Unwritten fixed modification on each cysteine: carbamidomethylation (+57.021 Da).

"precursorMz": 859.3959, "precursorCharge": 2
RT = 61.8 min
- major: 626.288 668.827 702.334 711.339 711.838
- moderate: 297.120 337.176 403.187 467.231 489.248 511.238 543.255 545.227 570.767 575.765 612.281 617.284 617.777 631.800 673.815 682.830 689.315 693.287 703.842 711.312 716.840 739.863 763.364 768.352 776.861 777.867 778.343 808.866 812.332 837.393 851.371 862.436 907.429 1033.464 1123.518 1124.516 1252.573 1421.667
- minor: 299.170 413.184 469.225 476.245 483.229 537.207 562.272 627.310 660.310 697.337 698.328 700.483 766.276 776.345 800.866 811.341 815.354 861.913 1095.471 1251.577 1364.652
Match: TPGTWNHITDQIGMF (high)
Modified residues: none | Mass error: -9.2 ppm | Bond coverage: 8 of 14 | Observed mass: 1716.777 Da | Specificity: one end was not made by the enzyme | Residues whose order the peaks leave open: P2-W5, N6-I8, T9-D10
Identified fragments:
| m/z | ion |
|---|---|
| 299.17 | internal QIG |
| 467.23 | y4 |
| 543.26 | b5 |
| 617.28 | b11-H2O++ |
| 617.78 | b11-NH3++ |
| 626.29 | b11++ |
| 673.82 | b12-H2O++ |
| 682.83 | b12++ |
| 693.29 | y6-NH3 |
| 702.33 | b13-H2O++ |
| 711.34 | b13++ |
| 711.84 | b13++ 13C |
| 768.35 | b14-NH3++ |
| 776.35 | b7-H2O |
| 776.86 | b14++ |
| 808.87 | y14++ |
| 907.43 | b8 |
| 1123.52 | b10 |
| 1124.52 | b10 13C |
| 1251.58 | b11 |
| 1364.65 | b12 |
| 1421.67 | b13 |

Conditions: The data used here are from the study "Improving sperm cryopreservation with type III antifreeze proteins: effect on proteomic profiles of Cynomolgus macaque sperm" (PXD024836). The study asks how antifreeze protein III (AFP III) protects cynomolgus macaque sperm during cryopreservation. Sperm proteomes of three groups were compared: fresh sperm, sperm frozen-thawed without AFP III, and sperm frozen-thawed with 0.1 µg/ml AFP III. Proteins were proteolysed with trypsin. Spectra from timsTOF Pro.